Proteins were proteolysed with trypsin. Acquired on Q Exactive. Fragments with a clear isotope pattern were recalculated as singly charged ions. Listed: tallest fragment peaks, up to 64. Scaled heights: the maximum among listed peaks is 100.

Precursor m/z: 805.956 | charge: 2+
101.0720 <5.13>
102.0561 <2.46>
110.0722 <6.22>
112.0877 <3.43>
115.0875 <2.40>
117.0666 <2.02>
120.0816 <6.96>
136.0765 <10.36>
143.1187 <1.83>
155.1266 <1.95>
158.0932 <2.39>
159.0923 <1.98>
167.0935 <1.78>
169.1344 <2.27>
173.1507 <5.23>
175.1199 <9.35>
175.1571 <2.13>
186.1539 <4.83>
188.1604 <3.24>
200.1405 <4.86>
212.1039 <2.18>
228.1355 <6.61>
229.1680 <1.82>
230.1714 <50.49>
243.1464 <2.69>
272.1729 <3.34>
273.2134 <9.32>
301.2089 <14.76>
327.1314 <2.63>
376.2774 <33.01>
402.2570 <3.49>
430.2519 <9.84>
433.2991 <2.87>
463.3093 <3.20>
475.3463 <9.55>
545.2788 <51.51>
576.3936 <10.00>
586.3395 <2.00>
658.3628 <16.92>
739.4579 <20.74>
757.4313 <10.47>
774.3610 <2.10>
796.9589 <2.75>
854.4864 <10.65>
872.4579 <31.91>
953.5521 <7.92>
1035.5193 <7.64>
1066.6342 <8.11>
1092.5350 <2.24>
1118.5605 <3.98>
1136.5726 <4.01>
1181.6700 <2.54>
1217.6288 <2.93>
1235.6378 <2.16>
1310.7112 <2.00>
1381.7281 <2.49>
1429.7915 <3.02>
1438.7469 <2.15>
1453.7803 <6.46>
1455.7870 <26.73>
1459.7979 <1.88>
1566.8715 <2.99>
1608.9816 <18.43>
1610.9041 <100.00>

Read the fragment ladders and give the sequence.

Neutral precursor mass: 1609.897 Da, from m/z 805.956 at charge 2+.

We read the y series from the C-terminus, starting from water plus a proton (19.018):
y1 376.2774: +357.2596 = K(+229.16)
y2 475.3463: +99.0689 = V
y3 576.3936: +101.0473 = T
y4 739.4579: +163.0643 = Y
y5 854.4864: +115.0285 = D
y6 953.5521: +99.0657 = V
y7 1066.6342: +113.0821 = L/I
y8 1181.6700: +115.0358 = D
y9 1310.7112: +129.0412 = E
From the final y ion to the whole peptide (MH+): 300.19 = A with the terminal +229.16

The b-ion series, read from the N-terminus, with a start of 1.007 (one proton):
b1 301.2089: +300.2016 = A with the terminal +229.16
b2 430.2519: +129.0430 = E
b3 545.2788: +115.0269 = D
b4 658.3628: +113.0840 = L/I
b5 757.4313: +99.0685 = V
b6 872.4579: +115.0266 = D
b7 1035.5193: +163.0614 = Y
b8 1136.5726: +101.0533 = T
b9 1235.6378: +99.0652 = V
The last b ion falls 357.26 short of MH+ minus water, which corresponds to K(+229.16)

The spectrum matches (tmt)-AEDIVDYTVK(tmt), whose calculated mass is 1609.897 Da. These steps cannot tell L from I.

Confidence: 99%
Fragment assignments:
immonium E 102.0561
immonium Y 136.0765
cleaved tag 230.1714
a1 273.2134
b1 301.2089
y1 376.2774
a2 402.2570
b2 430.2519
y2 475.3463
b3 545.2788
y3 576.3936
b4 658.3628
y4 739.4579
b5 757.4313
p-H2O(2+) 796.9589
y5 854.4864
b6 872.4579
y6 953.5521
b7 1035.5193
y7 1066.6342
b8-H2O 1118.5605
b8 1136.5726
y8 1181.6700
b9-H2O 1217.6288
b9 1235.6378
y9 1310.7112
p 1610.9041